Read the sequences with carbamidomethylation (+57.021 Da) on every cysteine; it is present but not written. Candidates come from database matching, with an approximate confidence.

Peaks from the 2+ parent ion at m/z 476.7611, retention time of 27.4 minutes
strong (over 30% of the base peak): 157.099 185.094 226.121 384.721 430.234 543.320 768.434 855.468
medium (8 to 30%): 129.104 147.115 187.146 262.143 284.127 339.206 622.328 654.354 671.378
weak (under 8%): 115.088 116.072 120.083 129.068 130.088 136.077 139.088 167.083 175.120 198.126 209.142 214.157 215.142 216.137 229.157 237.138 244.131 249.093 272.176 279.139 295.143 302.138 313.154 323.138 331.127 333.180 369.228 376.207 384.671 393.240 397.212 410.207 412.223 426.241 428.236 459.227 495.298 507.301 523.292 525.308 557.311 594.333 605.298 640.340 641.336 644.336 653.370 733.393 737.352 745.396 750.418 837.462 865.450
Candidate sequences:
1. PSPQLPADK	confident, 99%
Calculated mass: 951.5025 Da
Mass error: +5.3 ppm
Explained intensity: 88%
Backbone bonds with an ion: 8 of 8
From protein: Dual specificity mitogen-activated protein kinase kinase 6 (MAP2K6, P52564)
Location: 274-282
Ions assigned: 129.10 y1-H2O+; 130.09 y1-NH3+; 147.12 y1+; 157.10 a2+; 167.08 b2-H2O+; 185.09 b2+; 198.13 internal-PQ-CO; 226.12 internal-PQ; 244.13 y2-H2O+; 262.14 y2+; 284.13 internal-PAD; 295.14 internal-SPQ-H2O; 313.15 internal-SPQ; 333.18 y3+; 339.21 internal-PQL; 376.21 y7-NH3++; 384.72 y7++; 397.21 internal-LPAD; 410.21 b4+; 412.22 y4-H2O+; 426.24 internal-SPQL; 428.24 y8++; 430.23 y4+; 495.30 a5+; 507.30 internal-PQLPA; 523.29 b5+; 525.31 y5-H2O+; 543.32 y5+; 622.33 internal-PQLPAD; 653.37 y6-H2O+; 654.35 y6-NH3+; 671.38 y6+; 750.42 y7-H2O+; 768.43 y7+; 837.46 y8-H2O+; 855.47 y8+

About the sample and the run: Organism of origin: Homo sapiens. Fragmentation was carried out by HCD.